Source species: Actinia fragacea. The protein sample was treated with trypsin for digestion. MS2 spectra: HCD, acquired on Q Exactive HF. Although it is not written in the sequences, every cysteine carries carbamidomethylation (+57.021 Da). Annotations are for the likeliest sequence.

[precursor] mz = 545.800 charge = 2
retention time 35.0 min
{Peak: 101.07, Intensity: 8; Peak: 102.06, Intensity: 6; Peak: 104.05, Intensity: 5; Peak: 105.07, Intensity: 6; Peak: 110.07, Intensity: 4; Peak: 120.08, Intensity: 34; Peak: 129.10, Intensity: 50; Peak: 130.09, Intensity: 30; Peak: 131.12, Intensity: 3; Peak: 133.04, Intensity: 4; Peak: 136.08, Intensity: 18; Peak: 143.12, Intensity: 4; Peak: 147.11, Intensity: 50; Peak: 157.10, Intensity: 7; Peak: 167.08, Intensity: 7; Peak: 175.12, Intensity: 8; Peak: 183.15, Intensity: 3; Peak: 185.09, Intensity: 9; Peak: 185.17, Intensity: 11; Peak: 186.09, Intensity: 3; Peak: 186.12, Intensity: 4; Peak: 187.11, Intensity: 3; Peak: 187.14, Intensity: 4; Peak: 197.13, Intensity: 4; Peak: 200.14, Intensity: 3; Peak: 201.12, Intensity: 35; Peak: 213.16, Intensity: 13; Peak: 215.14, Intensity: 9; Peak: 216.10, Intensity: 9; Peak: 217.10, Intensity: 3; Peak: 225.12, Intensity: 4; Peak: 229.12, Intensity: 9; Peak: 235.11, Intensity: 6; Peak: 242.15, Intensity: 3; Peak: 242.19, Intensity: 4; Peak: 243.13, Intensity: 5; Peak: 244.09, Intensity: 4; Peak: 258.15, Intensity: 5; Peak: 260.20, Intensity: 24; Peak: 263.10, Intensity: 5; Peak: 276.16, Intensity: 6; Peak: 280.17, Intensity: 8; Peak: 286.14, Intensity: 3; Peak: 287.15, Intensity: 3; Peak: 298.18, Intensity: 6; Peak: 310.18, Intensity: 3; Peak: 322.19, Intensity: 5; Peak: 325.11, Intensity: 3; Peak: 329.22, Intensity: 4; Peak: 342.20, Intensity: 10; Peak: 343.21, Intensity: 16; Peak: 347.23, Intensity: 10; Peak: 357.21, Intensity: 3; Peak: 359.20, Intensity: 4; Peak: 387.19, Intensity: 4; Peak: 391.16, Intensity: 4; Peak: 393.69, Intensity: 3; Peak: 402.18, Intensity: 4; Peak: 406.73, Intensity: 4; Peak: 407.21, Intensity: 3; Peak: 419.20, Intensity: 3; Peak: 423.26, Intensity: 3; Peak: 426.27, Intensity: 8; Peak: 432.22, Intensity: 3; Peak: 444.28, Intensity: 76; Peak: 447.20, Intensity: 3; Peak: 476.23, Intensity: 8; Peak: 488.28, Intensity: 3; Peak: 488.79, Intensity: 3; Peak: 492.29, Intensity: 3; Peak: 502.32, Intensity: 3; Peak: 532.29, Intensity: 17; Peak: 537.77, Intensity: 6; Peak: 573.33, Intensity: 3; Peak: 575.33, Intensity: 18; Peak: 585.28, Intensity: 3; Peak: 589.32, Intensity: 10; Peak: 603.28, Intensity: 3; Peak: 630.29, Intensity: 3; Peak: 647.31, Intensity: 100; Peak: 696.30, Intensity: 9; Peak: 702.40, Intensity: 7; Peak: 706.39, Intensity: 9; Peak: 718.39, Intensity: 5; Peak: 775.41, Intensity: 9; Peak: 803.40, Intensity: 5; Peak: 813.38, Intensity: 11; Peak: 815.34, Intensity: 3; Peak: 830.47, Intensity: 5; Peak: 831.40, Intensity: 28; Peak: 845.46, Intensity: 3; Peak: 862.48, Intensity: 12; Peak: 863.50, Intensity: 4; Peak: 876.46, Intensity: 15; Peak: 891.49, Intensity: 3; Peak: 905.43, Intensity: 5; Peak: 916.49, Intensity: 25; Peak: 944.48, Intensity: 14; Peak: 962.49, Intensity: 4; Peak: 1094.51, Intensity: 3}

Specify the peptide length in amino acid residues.
Its length is 9 residues.

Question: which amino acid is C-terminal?
The residue is lysine (K).

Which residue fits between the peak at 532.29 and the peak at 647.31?
Taking the difference yields 115.02, in agreement with aspartate (D), residue mass 115.03.

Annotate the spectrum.
147.11 -> y1 +K | 260.20 -> y2 +L | 347.23 -> y3 +S | 444.28 -> y4 +P | 862.48 -> y7 +FRD | 488.28 -> y8 2+ +I | 229.12 -> b2 +DI | 532.29 -> b4 +FR | 647.31 -> b5 +D | 831.40 -> b7 +PS | 944.48 -> b8 +L | 129.10 -> y1-H2O | 130.09 -> y1-NH3 | 242.19 -> y2-H2O | 329.22 -> y3-H2O | 426.27 -> y4-H2O | 845.46 -> y7-NH3 | 630.29 -> b5-NH3 | 201.12 -> a2 | 803.40 -> a7 | 916.49 -> a8 | 157.10 -> internal PS-CO | 167.08 -> internal PS-H2O | 185.09 -> internal PS | 280.17 -> internal PSL-H2O | 298.18 -> internal PSL | 419.20 -> internal FRD | 120.08 -> imm(F)

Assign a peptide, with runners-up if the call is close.
DIFRDPSLK
Reliability: confident, 99%
Next best: none in contention
Probably mixed in: FDQLLAEEK/2 at m/z 546.78, with 263.10 -> b2 | 276.16 -> y2 | 391.16 -> b3 | 476.23 -> y4 | 589.32 -> y5 | 702.40 -> y6 | 830.47 -> y7